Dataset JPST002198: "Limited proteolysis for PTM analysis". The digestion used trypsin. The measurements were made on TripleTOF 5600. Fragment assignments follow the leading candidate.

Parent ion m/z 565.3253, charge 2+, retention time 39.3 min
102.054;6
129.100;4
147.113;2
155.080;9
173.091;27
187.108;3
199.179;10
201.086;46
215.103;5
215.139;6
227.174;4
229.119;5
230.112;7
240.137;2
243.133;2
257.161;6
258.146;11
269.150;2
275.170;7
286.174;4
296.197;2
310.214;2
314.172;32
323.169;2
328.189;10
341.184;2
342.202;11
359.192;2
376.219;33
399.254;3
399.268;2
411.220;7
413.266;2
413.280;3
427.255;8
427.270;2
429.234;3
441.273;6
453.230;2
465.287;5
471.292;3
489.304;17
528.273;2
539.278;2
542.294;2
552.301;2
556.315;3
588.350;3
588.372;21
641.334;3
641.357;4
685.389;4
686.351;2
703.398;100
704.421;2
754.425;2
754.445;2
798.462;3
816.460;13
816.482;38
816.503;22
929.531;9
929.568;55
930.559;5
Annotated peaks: 147.113 (y(1)); 275.170 (y(2)); 376.219 (y(3)); 489.304 (y(4)); 588.372 (y(5)); 703.398 (y(6)); 816.482 (y(7)); 929.568 (y(8)); 465.287 (y(8)++); 201.086 (b(2)); 314.172 (b(3)); 427.255 (b(4)); 641.357 (b(6)); 257.161 (y(2)-H2O); 258.146 (y(2)-NH3); 359.192 (y(3)-NH3); 471.292 (y(4)-H2O); 685.389 (y(6)-H2O); 173.091 (a(2)); 286.174 (a(3)); 556.315 (parent-H2O++); 187.108 (internal DV-CO); 199.179 (internal LI-CO); 215.103 (internal DV); 215.139 (internal LT); 227.174 (internal LI); 229.119 (internal ID); 230.112 (internal TQ); 243.133 (internal EL); 328.189 (internal IDV); 342.202 (internal LID); 429.234 (internal DVLT); 441.273 (internal LIDV); 102.054 (immonium E)
Peptide call: AELIDVLTQK - 99%
Mods: none
Chemical formula: C50H88N12O17
Error: -2.6 ppm
Share of listed intensity explained: 81%
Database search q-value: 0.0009
Order not fixed by the main ion series: A1-E2